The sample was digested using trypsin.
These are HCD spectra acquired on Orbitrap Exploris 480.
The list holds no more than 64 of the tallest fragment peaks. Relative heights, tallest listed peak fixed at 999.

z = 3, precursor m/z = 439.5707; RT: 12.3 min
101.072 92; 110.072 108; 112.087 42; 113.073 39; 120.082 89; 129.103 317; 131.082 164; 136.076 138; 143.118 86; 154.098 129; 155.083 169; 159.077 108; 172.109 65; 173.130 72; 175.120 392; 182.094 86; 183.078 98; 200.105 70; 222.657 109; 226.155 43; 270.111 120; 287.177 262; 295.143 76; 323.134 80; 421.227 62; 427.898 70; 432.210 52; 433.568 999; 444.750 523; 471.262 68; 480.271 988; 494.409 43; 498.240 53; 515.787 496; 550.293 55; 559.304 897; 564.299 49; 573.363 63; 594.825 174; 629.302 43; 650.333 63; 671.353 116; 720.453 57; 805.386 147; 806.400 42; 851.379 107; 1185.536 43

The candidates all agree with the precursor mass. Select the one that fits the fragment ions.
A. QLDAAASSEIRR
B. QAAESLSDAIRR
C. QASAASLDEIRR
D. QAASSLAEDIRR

Option C. How many b and y ions does each candidate match? 4 for A, 5 for B, 9 for C and 6 for D.

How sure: 99%
Matched peaks: 175.120 = y1, 222.657 = y3 2+, 287.177 = y4 2+, 444.750 = y7 2+, 480.271 = y8 2+, 515.787 = y9 2+, 559.304 = y10 2+, 594.825 = y11 2+, 200.105 = b2, 671.353 = y5-NH3, 471.262 = y8-H2O 2+, 182.094 = b2-H2O, 183.078 = b2-NH3, 270.111 = b3-NH3, 101.072 = a1, 172.109 = a2, 433.568 = p-H2O 3+, 131.082 = AS-CO internal, 159.077 = AS internal, 112.087 = immonium R-NH3